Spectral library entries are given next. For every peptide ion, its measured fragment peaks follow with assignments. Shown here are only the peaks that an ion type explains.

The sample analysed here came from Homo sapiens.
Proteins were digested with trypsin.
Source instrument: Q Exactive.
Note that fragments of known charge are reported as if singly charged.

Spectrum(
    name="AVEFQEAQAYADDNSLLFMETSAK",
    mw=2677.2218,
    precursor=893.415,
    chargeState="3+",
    msms=[
    (120.081,42,"imm F"),
    (130.086,3,"y1-NH3"),
    (136.076,33,"imm Y"),
    (143.118,14,"a2"),
    (171.112,28,"b2"),
    (200.103,3,"internal-AQ"),
    (218.150,6,"y2"),
    (261.159,9,"internal-LF"),
    (276.133,3,"internal-FQ"),
    (300.154,18,"b3"),
    (305.181,6,"y3"),
    (406.227,17,"y4"),
    (447.227,3,"b4"),
    (535.270,19,"y5"),
    (575.278,4,"b5"),
    (666.316,27,"y6"),
    (704.324,8,"b6"),
    (813.380,89,"y7"),
    (903.417,5,"b8"),
    (926.462,100,"y8"),
    (974.454,38,"b9"),
    (1039.539,21,"y9"),
    (1126.580,15,"y10"),
    (1137.520,6,"b10"),
    (1355.634,4,"y12"),
    (1541.708,4,"y14"),
    (1621.669,11,"b15-H2O")
]
)
Match confidence: high, 99%